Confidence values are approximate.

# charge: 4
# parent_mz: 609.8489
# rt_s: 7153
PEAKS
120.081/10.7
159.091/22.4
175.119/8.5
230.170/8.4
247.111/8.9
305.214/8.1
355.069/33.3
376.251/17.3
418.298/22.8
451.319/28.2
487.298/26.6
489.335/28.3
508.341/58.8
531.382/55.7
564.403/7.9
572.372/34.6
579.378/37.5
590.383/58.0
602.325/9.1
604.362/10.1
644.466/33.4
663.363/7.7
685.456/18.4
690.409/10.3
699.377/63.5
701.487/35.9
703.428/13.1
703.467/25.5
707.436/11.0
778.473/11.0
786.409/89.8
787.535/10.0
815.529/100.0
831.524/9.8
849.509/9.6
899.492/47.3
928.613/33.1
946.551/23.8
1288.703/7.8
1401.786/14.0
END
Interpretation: (tmtpro)-ALTLQDLDNIWAAQAGK(tmtpro)
Confidence: 99%
PTMs: a TMTpro tag on the N-terminus and a TMTpro tag on K17 | Formula: C97[13C]14H180N24[15N]4O32 | Calculated monoisotopic mass: 2435.3670 Da | Intensity explained: 41% | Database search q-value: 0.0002 | Protein: Ubiquitin carboxyl-terminal hydrolase 9X (Usp9x, P70398) | Taxon: Mus musculus | Neutral mass: 2435.366 Da
Ion assignments: 451.319 y1, 508.341 y2, 579.378 y3, 707.436 y4, 778.473 y5, 849.509 y6, 376.251 b1, 489.335 b2, 590.383 b3, 703.467 b4, 831.524 b5, 946.551 b6, 1288.703 b9, 1401.786 b10, 690.409 y4-NH3, 572.372 b3-H2O, 685.456 b4-H2O, 159.091 Imm-W, 305.214 whole tag

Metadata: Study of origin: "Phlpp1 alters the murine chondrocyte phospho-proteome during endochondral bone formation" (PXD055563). The sample analysed here came from Mus musculus. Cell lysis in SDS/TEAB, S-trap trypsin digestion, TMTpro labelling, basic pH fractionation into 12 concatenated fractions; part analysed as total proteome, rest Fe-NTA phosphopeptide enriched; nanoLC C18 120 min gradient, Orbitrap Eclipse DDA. Conditions of this sample: material: chondrocytes; extract: total protein (unenriched); fraction: 01. The proteins underwent trypsin digestion.